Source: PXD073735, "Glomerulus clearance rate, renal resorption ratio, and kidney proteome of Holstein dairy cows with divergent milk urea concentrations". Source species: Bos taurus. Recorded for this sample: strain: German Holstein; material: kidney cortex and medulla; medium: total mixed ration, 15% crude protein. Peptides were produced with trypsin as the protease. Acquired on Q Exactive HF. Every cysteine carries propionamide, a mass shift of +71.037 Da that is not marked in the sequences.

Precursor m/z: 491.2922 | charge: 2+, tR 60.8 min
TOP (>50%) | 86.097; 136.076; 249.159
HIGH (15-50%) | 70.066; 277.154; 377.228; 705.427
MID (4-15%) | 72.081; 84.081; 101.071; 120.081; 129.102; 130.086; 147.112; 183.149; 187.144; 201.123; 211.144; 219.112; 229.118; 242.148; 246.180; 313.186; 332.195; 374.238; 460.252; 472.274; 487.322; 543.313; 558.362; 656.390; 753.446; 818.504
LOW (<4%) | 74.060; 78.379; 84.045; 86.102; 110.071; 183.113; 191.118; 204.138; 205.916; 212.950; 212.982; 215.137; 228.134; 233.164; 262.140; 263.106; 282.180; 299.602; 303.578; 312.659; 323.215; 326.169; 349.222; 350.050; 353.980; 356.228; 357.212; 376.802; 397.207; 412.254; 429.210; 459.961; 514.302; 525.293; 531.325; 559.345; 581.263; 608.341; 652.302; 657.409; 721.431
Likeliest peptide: YLFALQVK (confidence 99%)
Precursor error: +0.3 ppm
Explained intensity: 67%
Source protein: FERM, ARHGEF and pleckstrin domain-containing protein 1 (FARP1, A0ABI0P3S2)
Protein's organism: Bos taurus
Neutral mass: 980.570 Da
Order not fixed by the main ion series: none
Fragment matches: 136.076 -> imm(Y); 249.159 -> a2; 86.097 -> imm(L/I); 705.427 -> y6; 277.154 -> b2; 120.081 -> imm(F); 72.081 -> imm(V); 558.362 -> y5; 487.322 -> y4; 147.112 -> y1; 242.148 -> internal LQ; 219.112 -> internal FA; 129.102 -> y1-H2O; 313.186 -> internal ALQ; 460.252 -> internal FALQ; 101.071 -> imm(Q); 246.180 -> y2; 818.504 -> y7; 332.195 -> internal LFA; 374.238 -> y3; 130.086 -> y1-NH3; 84.081 -> imm(K-NH3); 357.212 -> y3-NH3; 356.228 -> y3-H2O; 608.341 -> b5; 228.134 -> internal QV; 84.045 -> imm(Q-NH3); 191.118 -> internal FA-CO; 412.254 -> internal ALQV
Probable second peptide in the scan: IDPLAPLDK (2+), giving 229.118 -> b2; 262.140 -> y2; 326.169 -> b3; 472.274 -> y4; 543.313 -> y5; 753.446 -> y7